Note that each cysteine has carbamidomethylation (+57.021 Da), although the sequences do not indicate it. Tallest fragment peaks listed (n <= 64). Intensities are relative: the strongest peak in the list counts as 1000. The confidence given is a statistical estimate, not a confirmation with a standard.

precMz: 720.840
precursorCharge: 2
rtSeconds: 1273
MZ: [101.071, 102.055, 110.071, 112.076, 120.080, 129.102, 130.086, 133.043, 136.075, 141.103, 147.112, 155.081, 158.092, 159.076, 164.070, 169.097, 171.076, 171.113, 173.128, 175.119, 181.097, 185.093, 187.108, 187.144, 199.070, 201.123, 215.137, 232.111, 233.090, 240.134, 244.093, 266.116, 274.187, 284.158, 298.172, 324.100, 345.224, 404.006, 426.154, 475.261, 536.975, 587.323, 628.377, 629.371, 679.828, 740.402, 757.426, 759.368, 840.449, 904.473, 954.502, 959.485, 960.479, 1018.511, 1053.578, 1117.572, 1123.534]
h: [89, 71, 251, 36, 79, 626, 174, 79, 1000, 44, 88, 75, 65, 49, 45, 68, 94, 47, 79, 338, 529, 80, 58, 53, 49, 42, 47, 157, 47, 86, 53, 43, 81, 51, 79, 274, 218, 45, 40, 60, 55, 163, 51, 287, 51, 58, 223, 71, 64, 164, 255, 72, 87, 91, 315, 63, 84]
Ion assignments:
101.071  Q immonium
133.043  C(cam) immonium
136.075  Y immonium
158.092  y(1)-NH3
175.119  y(1)
274.187  y(2)
324.100  b(2)
345.224  y(3)
629.371  y(6)
740.402  y(7)-NH3
757.426  y(7)
904.473  y(8)
1018.511  y(9)
1053.578  y(10)-CH4SO
1117.572  y(10)
Shortlist: {"YCVNM(ox)QGQVAVR": "very high"}
Mods: oxidation on M5
Calculated mass: 1439.6650 Da
Share of listed intensity explained: 44%
Source protein: U3 small nucleolar RNA-associated protein 25 homolog (UTP25, Q68CQ4)
Taxon: Homo sapiens
Observed mass: 1439.665 Da
Order not shown by the fragments: Y1-C2, G7-V9

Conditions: Species of origin: Homo sapiens. Conditions of this sample: strain: HUVEC (primary human umbilical vein endothelial cells); material: endothelial cells; treatment: interleukin 1-beta; extract: nuclear protein fraction; method: label-free DDA, Q Exactive. The protease here was trypsin. Spectra were acquired by HCD fragmentation.